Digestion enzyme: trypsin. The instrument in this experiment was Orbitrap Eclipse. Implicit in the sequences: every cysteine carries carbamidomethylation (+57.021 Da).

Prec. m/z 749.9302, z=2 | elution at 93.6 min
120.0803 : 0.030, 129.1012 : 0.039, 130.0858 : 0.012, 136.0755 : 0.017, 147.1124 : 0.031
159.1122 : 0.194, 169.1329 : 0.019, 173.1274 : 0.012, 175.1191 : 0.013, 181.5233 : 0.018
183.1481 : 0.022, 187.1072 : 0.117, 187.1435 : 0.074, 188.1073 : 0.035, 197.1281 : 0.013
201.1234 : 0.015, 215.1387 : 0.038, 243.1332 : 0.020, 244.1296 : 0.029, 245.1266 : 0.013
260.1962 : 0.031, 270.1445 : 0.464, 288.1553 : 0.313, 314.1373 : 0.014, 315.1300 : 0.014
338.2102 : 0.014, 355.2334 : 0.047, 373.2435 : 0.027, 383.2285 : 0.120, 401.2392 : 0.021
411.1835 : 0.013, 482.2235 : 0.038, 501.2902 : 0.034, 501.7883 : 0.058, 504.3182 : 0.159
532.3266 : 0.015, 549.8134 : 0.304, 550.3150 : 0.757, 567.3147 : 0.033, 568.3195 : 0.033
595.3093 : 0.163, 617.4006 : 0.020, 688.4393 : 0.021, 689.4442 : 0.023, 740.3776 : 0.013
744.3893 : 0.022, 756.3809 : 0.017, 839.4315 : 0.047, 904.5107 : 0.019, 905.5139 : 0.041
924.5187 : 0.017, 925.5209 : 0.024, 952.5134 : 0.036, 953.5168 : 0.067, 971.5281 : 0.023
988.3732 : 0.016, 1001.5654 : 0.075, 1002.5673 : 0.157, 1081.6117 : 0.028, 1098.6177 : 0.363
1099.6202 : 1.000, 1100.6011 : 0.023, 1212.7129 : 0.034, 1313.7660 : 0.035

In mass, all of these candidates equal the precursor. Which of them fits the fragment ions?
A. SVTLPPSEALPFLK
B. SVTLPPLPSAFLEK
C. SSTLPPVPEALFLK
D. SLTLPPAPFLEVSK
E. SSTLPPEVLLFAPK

It's A: SVTLPPSEALPFLK. b and y ion matches: 13 for A, 9 for B, 2 for C, 3 for D and 3 for E.

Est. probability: 99%
Ions assigned:
- 270.1445: b3-H2O
- 1098.6177: y10
- 288.1553: b3
- 549.8134: y10(2+)
- 159.1122: a2
- 595.3093: internal PPSEAL
- 504.3182: y4
- 383.2285: b4-H2O
- 187.1072: b2
- 1001.5654: y9
- 187.1435: internal TL-CO
- 129.1012: y1-H2O
- 482.2235: internal PPSEA
- 215.1387: internal TL
- 501.2902: y9(2+)
- 147.1124: y1
- 260.1962: y2
- 120.0803: Imm-F
- 373.2435: a4
- 401.2392: b4
- 688.4393: y6
- 617.4006: y5
- 904.5107: y8
- 201.1234: internal VT
- 197.1281: internal TL-H2O
- 245.1266: internal PF
- 411.1835: internal PPSE
- 130.0858: y1-NH3
- 173.1274: internal VT-CO